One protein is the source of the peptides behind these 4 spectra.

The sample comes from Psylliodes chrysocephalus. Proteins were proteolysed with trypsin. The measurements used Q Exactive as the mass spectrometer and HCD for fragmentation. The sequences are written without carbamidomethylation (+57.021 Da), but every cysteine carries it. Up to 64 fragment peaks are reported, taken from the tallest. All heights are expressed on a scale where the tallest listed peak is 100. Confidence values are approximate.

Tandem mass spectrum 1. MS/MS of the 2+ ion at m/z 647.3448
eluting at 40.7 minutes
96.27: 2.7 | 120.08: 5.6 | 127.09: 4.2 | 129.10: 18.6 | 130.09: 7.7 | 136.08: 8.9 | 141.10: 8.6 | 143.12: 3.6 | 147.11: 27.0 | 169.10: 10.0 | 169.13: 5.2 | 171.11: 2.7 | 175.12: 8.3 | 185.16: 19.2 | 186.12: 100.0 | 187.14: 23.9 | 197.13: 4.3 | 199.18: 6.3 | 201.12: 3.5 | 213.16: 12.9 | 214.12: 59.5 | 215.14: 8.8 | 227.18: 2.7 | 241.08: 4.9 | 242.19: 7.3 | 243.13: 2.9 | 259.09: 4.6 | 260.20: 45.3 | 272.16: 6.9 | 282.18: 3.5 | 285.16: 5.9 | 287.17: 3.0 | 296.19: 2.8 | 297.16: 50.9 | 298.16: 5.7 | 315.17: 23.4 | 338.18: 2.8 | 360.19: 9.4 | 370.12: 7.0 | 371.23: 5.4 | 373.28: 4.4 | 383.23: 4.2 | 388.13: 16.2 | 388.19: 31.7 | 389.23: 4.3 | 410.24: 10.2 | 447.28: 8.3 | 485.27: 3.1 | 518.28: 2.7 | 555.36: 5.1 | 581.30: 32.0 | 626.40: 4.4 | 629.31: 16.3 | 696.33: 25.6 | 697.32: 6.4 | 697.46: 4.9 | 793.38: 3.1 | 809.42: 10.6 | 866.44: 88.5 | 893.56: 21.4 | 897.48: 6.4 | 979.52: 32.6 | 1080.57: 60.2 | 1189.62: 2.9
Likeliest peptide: NVTIGIDGSVYR (very high, 99%)
Peak identities:
136.08	Imm-Y
143.12	internal-IG-CO
171.11	internal-IG
175.12	y1
186.12	a2
187.14	internal-TI-CO
197.13	internal-TI-H2O
201.12	internal-VT
214.12	b2
215.14	internal-TI
272.16	internal-TIG
287.17	a3
297.16	b3-H2O
315.17	b3
338.18	y2
371.23	internal-VTIG
410.24	b4-H2O
485.27	b5
581.30	y5
696.33	y6
809.42	y7
866.44	y8
979.52	y9
1080.57	y10

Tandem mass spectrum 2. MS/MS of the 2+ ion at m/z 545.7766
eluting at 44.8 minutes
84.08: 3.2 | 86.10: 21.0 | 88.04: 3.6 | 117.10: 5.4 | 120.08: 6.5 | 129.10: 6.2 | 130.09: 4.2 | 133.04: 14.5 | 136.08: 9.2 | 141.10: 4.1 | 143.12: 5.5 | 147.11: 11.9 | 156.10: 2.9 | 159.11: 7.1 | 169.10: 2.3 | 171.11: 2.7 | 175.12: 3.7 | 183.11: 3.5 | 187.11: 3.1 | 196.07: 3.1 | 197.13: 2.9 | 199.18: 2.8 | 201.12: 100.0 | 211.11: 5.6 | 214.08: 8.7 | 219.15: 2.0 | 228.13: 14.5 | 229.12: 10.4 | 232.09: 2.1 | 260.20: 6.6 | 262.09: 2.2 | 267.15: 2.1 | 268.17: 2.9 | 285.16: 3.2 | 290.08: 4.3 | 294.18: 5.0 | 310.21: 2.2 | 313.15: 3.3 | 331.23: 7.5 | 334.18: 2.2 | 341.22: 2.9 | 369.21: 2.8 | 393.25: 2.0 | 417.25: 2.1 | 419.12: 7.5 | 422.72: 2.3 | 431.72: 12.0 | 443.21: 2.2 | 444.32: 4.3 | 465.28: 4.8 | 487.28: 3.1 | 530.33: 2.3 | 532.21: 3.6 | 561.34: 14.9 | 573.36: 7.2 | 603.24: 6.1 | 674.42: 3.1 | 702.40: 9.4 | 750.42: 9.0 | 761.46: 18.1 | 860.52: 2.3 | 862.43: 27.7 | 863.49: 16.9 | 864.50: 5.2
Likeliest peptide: DICEELALK (very high, 99%)
Peak identities:
84.08	Imm-K-NH3
86.10	Imm-L/I
88.04	a1
129.10	y1-H2O
130.09	y1-NH3
133.04	Imm-C(cam)
147.11	y1
201.12	a2
211.11	b2-H2O
229.12	b2
260.20	y2
262.09	internal-CE-CO
290.08	internal-CE
331.23	y3
419.12	internal-CEE
422.72	y7-H2O++
431.72	y7++
443.21	internal-EELA
444.32	y4
532.21	internal-ICEE
573.36	y5
702.40	y6
862.43	y7
Probable co-eluting peptide: GSSVSLPAVFK (2+, m/z 546.31): b3 232.09, y2 294.18, y3 393.25, y5 561.34, y6 674.42, y7 761.46, y8 860.52

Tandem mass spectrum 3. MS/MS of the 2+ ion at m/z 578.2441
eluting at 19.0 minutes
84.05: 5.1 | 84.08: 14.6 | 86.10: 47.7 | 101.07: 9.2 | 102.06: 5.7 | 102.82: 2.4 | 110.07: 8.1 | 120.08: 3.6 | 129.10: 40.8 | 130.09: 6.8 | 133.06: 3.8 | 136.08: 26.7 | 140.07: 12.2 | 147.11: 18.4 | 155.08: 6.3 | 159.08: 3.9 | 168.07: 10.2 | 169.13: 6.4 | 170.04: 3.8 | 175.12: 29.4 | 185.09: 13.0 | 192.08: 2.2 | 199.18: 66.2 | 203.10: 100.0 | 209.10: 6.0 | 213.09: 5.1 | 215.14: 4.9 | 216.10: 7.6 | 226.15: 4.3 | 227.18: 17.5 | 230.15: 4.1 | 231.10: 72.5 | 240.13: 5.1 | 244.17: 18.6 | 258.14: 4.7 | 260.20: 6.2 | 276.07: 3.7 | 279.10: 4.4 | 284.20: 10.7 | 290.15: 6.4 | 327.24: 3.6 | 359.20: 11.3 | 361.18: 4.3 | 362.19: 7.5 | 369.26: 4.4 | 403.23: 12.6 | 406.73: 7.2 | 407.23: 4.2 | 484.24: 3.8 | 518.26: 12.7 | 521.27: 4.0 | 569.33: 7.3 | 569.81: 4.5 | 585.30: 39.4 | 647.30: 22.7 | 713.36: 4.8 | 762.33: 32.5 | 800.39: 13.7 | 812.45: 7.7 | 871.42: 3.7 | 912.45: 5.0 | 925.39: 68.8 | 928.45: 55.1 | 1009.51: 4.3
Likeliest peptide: TEYDEDIDR (very high, 99%)
Peak identities:
84.05	Imm-E-H2O
86.10	Imm-L/I
102.06	Imm-E
136.08	Imm-Y
175.12	y1
203.10	a2
213.09	b2-H2O
231.10	b2
279.10	internal-YD
290.15	y2
403.23	y3
518.26	y4
647.30	y5
762.33	y6
925.39	y7

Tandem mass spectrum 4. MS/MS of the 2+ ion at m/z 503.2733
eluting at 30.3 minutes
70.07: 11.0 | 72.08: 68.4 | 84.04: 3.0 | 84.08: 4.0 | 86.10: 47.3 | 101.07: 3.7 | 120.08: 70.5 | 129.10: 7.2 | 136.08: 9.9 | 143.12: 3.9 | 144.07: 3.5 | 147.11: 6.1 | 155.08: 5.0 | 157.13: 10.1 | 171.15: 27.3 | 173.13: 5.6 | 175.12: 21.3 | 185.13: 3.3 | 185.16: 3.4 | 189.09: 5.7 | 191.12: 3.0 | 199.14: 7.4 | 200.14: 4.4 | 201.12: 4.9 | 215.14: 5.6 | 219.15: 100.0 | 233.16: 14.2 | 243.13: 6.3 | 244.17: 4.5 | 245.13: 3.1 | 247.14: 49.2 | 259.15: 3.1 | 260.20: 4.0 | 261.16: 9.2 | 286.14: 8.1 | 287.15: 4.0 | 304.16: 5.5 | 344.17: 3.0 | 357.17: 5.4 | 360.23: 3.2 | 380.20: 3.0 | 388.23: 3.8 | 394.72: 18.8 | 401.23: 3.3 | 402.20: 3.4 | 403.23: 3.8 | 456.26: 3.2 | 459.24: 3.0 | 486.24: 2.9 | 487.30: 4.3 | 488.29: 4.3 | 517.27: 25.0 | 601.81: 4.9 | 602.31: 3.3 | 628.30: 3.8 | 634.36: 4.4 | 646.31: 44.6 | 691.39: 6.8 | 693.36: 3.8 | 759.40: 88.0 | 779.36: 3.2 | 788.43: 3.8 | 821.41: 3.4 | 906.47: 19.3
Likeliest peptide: VFLENVER (very high, 99%)
Peak identities:
72.08	Imm-V
84.04	Imm-E-H2O
86.10	Imm-L/I
120.08	Imm-F
175.12	y1
215.14	internal-LE-CO
219.15	a2
233.16	internal-FL-CO
243.13	internal-LE
247.14	b2
261.16	internal-FL
304.16	y2
357.17	internal-LEN
360.23	b3
380.20	y6++
403.23	y3
517.27	y4
628.30	y5-H2O
646.31	y5
759.40	y6
906.47	y7

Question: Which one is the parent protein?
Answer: Phosphotransferase (PSYICH_LOCUS10601, A0A9P0GGU0).

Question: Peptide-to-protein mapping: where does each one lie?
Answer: VFLENVER (41-48), TEYDEDIDR (274-282), DICEELALK (354-362), NVTIGIDGSVYR (402-413).

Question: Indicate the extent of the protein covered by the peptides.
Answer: The sequence coverage is 38 of 466 residues, equal to 8%.